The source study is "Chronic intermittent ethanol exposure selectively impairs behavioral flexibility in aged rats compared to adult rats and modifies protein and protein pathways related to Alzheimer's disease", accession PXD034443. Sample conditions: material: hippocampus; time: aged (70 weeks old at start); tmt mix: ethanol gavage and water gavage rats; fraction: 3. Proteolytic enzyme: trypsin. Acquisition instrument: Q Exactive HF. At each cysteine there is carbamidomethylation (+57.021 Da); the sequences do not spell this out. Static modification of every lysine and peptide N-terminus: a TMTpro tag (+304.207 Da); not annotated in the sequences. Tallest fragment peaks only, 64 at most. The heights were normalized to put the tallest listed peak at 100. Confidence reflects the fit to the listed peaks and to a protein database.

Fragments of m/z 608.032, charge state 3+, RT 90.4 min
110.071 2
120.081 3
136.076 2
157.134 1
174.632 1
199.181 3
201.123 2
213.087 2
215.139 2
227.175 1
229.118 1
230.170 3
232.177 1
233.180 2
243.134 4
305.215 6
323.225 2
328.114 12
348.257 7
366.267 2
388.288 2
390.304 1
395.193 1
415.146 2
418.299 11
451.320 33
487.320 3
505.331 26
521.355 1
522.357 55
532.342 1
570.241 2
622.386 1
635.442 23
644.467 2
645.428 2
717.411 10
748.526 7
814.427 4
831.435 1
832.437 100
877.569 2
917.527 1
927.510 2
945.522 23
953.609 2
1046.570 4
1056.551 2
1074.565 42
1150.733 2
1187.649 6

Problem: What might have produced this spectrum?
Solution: LSPDDLELLAK
Match confidence: 99%

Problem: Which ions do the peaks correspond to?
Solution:
m/z 199.181: internal-LL-CO
m/z 201.123: internal-DL-CO
m/z 213.087: internal-PD
m/z 215.139: internal-LE-CO
m/z 227.175: internal-LL
m/z 229.118: internal-DL
m/z 243.134: internal-LE
m/z 305.215: tag ion
m/z 328.114: internal-PDD
m/z 390.304: a1
m/z 415.146: internal-SPDD
m/z 418.299: b1
m/z 451.320: y1
m/z 487.320: b2-H2O
m/z 505.331: b2
m/z 522.357: y2
m/z 570.241: internal-PDDLE
m/z 635.442: y3
m/z 717.411: b4
m/z 748.526: y4
m/z 814.427: b5-H2O
m/z 832.437: b5
m/z 877.569: y5
m/z 917.527: a6
m/z 927.510: b6-H2O
m/z 945.522: b6
m/z 1046.570: a7
m/z 1056.551: b7-H2O
m/z 1074.565: b7
m/z 1187.649: b8

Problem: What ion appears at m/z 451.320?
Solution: The peak at m/z 451.320 comes from y1, that is, the last residue (K), charge 1+.

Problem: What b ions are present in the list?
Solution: b1, b2, b4, b5, b6, b7 and b8.